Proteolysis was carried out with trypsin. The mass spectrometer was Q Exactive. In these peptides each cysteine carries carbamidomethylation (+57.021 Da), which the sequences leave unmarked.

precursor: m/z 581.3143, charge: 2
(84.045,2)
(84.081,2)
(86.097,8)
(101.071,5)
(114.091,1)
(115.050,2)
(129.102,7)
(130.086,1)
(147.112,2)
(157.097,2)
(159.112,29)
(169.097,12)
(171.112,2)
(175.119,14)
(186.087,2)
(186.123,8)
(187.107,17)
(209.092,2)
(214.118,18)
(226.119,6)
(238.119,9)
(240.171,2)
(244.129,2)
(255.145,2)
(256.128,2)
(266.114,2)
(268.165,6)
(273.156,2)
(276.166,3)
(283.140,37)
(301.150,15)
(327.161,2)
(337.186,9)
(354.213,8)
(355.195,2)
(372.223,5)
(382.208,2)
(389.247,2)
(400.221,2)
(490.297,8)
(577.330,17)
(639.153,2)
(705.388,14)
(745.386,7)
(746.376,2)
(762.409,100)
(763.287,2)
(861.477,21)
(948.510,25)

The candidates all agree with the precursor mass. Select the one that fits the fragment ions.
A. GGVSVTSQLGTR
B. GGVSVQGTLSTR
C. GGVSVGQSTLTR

C
Looking at matched b and y ions, we get 9 for A, 10 for B and 13 for C.

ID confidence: secure, 99%
Interpreted peaks: 84.045 [imm. Q-NH3], 86.097 [imm. L/I], 101.071 [imm. Q], 115.050 [b2], 129.102 [int. GV-CO], 157.097 [int. GV], 159.112 [int. VS-CO], 169.097 [int. VS-H2O], 175.119 [y1], 186.087 [int. GQ], 186.123 [a3], 187.107 [int. VS], 214.118 [b3], 226.119 [int. GVS-H2O], 244.129 [int. GVS], 273.156 [a4], 276.166 [y2], 283.140 [b4-H2O], 301.150 [b4], 372.223 [y3-NH3], 382.208 [b5-H2O], 389.247 [y3], 400.221 [b5], 490.297 [y4], 577.330 [y5], 705.388 [y6], 745.386 [y7-NH3], 762.409 [y7], 861.477 [y8], 948.510 [y9]